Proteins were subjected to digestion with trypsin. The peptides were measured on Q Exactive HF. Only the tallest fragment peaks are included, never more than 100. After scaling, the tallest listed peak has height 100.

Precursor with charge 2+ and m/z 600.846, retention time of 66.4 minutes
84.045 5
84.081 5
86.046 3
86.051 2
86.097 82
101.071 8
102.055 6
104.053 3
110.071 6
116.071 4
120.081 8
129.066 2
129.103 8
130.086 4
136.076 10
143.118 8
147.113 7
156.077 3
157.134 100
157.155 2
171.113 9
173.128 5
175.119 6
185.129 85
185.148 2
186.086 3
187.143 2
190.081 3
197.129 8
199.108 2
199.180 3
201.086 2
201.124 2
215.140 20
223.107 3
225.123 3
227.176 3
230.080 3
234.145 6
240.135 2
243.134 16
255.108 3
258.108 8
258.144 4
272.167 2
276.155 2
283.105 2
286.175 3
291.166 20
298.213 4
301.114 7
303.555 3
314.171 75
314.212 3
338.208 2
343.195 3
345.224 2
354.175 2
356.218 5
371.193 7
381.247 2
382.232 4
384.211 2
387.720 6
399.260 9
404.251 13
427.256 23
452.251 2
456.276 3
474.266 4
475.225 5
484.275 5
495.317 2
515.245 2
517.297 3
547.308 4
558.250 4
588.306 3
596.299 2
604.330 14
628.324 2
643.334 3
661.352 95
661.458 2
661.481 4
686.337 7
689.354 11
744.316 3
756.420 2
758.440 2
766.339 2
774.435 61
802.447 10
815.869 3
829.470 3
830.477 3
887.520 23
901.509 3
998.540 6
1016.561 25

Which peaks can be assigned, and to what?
[(157.134, "a_2"), (661.352, "y_7"), (185.129, "b_2"), (86.097, "L/I immonium"), (314.171, "b_3"), (774.435, "y_8"), (1016.561, "y_10"), (427.256, "b_4"), (887.520, "y_9"), (291.166, "y_3"), (215.140, "int(IE-CO)"), (243.134, "int(IE)"), (604.330, "y_6"), (404.251, "y_4"), (399.260, "a_4"), (171.113, "int(LG)"), (258.108, "int(GGE(me))"), (143.118, "int(LG-CO)"), (129.103, "y_1-H2O"), (147.113, "y_1"), (371.193, "int(LGGE(me))"), (234.145, "y_2"), (102.055, "E immonium"), (387.720, "y_8++"), (356.218, "int(IEI)"), (84.045, "E-H2O immonium"), (84.081, "K-NH3 immonium"), (258.144, "int(LGS)"), (547.308, "y_5"), (130.086, "y_1-NH3"), (227.176, "int(IL)"), (225.123, "int(IE-H2O)"), (286.175, "a_3"), (199.180, "int(IL-CO)"), (240.135, "int(LGS-H2O)"), (338.208, "int(IEI-H2O)"), (756.420, "y_8-H2O"), (201.086, "int(GE(me))")]

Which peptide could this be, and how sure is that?
AIEILGGE(me)LGSK
Estimated confidence: 0.90
Other possibilities: none in contention

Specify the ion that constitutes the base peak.
Peak m/z 157.134 -> a_2: the first 2 residues (AI), charge 1+, minus CO.

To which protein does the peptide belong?
Fumarate hydratase, mitochondrial (FH, Q148D3), residues 161 to 172.

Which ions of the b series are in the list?
b2, b3 and b4.